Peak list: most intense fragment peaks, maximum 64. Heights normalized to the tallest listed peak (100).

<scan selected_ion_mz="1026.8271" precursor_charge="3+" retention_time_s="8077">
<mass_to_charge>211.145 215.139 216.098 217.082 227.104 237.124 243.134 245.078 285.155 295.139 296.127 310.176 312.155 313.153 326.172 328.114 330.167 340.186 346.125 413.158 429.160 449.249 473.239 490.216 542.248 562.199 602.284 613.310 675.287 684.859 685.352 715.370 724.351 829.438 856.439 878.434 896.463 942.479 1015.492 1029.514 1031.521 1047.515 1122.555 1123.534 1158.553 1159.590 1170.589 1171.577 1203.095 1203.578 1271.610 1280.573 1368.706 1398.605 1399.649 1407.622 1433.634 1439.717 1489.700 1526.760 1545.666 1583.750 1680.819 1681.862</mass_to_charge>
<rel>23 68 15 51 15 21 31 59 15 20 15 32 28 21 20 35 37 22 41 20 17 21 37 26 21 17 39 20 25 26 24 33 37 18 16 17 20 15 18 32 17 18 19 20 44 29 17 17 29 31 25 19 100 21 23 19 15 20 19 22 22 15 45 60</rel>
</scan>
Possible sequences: {"LTDETDPTIHM[Oxidation]QPGSAPLESNLLEYYK": "99%"}
Mass error: +1.8 ppm
Backbone bonds with an ion: 15 of 26
Protein: S5 DRBM domain-containing protein (sel-1, G5EFG0)
Protein positions: 255-281
Taxon: Caenorhabditis elegans
Neutral mass: 3077.459 Da
Residues whose order the peaks leave open: L1-T2, E4-D6, P7-H10, M11-Q12, P13-G14, P17-L18, N21-L22, Y26-K27
Fragment matches:
1368.706  y11
215.139  b2
1680.819  y15
1158.553  y9
346.125  int. TDE
602.284  y4
473.239  y3
330.167  b3
328.114  int. TDE-H2O
715.370  y5
1029.514  y8
310.176  y2
312.155  b3-H2O
684.859  y11 2+
675.287  b6
1526.760  y13
340.186  int. PLE
449.249  int. PTIH
542.248  b5-H2O
237.124  y3 2+
313.153  int. PGSA
1398.605  b12
1123.534  b10
413.158  int. HM[Oxidation]Q
1439.717  y12
216.098  int. GSA
942.479  y7

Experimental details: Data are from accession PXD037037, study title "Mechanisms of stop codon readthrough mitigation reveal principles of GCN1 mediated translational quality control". The study's record names Caenorhabditis elegans and Homo sapiens. Cleaved with trypsin. Fragmentation by HCD; spectra measured on Q Exactive HF.